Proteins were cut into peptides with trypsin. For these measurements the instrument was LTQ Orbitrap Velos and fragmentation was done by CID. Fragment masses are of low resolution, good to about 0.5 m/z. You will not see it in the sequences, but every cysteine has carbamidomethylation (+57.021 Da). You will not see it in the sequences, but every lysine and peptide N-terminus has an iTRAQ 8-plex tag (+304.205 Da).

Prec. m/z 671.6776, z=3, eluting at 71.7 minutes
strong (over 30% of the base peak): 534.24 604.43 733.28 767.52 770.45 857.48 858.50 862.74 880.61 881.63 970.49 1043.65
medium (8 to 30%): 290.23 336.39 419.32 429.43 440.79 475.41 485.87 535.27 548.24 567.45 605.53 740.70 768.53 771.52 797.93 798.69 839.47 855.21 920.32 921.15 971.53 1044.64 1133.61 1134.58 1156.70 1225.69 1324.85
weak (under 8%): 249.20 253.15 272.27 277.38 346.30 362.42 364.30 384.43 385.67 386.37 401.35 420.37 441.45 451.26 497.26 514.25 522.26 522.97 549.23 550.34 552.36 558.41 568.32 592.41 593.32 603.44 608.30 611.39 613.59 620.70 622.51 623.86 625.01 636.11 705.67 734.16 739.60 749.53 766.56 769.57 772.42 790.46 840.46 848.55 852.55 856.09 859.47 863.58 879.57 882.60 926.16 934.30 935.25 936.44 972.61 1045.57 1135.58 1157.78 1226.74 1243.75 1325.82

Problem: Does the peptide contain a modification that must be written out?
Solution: No reportable modification.

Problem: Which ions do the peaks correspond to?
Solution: y2 = 290.23, y5++ = 336.39, b1 = 362.42, y3 = 419.32, y3 13C = 420.37, y7++ = 429.43, b5++ = 440.79, b2 = 475.41, y8++ = 485.87, y4 = 534.24, y4 13C = 535.27, y9++ = 567.45, b3 = 604.43, b3 13C = 605.53, b8++ = 622.51, y10++ = 623.86, b10++ = 740.70, b4-H2O = 749.53, b4 = 767.52, b4 13C = 768.53, y6 = 770.45, y6 13C = 771.52, b11++ = 797.93, y7-H2O = 839.47, y7 = 857.48, y7 13C = 858.50, b12++ = 862.74, b5 = 880.61, b5 13C = 881.63, b13++ = 920.32, y8 = 970.49, y8 13C = 971.53, b6 = 1043.65, b6 13C = 1044.64, y9 = 1133.61, y9 13C = 1134.58, b7 = 1156.70, b7 13C = 1157.78, b8-H2O = 1225.69, b8-H2O 13C = 1226.74, b8 = 1243.75, b9-H2O = 1324.85, b9-H2O 13C = 1325.82

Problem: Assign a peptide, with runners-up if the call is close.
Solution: GLEYLYLSVHDEDR, probability 99%